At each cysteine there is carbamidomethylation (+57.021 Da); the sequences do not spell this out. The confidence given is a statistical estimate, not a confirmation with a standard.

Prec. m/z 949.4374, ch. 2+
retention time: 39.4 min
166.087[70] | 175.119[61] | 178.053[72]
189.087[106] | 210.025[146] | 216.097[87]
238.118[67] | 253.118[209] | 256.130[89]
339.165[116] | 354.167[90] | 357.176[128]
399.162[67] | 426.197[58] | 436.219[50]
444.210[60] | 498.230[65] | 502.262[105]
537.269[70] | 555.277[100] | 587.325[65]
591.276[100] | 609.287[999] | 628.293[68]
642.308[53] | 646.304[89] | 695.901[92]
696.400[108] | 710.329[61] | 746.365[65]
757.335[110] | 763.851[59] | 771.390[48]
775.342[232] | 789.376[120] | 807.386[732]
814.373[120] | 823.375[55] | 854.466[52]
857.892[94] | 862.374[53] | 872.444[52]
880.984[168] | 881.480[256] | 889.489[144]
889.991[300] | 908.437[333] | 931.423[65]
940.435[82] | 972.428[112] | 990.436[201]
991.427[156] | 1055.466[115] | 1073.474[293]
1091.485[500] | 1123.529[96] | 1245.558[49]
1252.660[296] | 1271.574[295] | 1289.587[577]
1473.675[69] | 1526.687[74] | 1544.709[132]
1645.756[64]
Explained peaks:
- y1, 166.09
- y2, 253.12
- y3, 354.17
- y6, 609.29
- y7, 710.33
- y8, 807.39
- y9, 908.44
- y11, 1123.53
- b6, 646.30
- b7, 775.34
- b8, 862.37
- b9, 990.44
- b10, 1091.49
- b12, 1289.59
- b14, 1473.68
- b15, 1544.71
- b16, 1645.76
- b16^2+, 823.38
- y6-H2O, 591.28
- y8-H2O, 789.38
- b6-H2O, 628.29
- b7-H2O, 757.34
- b9-H2O, 972.43
- b10-H2O, 1073.47
- b12-H2O, 1271.57
- b15-H2O, 1526.69
- b15-H2O^2+, 763.85
- b16-H2O^2+, 814.37
- b17-H2O^2+, 857.89
- a2, 189.09
- p-H2O^2+, 940.44
- int(SQ), 216.10
- int(PSA-H2O), 238.12
- int(PSA), 256.13
- int(TPSA), 357.18
- int(PSATS), 444.21
- int(PTPSAT), 555.28
Suggested sequence: ESEKTAESQTPTPSATSF
Probability: 99%
Close rivals: -
Formula: C79H124N20O34 | Calculated monoisotopic mass: 1896.8589 Da | Error: +0.7 ppm | Matched intensity: 70% | Backbone bonds with an ion: 11 of 17 | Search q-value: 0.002 | Organism: Homo sapiens | Neutral mass: 1896.860 Da | Specificity: one end was not made by the enzyme | Order taken from the database: E1-A6, P13-S14

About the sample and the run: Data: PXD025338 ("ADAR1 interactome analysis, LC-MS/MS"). The biological source of the sample is Homo sapiens. Conditions of this sample: strain: HEK-293T; material: cells. Digestion: trypsin. Instrument: Q Exactive, HCD.